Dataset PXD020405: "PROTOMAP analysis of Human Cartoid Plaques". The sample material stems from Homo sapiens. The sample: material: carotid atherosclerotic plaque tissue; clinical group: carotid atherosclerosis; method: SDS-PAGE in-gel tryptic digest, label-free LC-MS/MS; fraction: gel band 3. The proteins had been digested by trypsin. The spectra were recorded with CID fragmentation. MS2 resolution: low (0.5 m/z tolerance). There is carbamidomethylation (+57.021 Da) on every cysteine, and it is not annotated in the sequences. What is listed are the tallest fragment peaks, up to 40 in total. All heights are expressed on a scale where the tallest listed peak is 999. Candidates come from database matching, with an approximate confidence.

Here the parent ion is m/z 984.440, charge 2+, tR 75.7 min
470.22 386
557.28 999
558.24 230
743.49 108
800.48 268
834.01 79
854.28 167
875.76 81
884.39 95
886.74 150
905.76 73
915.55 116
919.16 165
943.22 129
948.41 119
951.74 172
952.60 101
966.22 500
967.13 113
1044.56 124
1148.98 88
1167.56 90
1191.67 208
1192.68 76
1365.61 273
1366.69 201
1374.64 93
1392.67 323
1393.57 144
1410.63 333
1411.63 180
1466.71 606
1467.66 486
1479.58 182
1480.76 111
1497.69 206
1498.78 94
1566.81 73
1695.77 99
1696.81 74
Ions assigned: {"y4": 470.22, "y5": 557.28, "y6": 743.49, "y7": 800.48, "y12": 1467.66, "y13": 1566.81, "y5 13C": 558.24}
Peptide: AQTTVTCM(diox)ENGWSPTPR
Reliability: 90%
Bond coverage: 6 of 16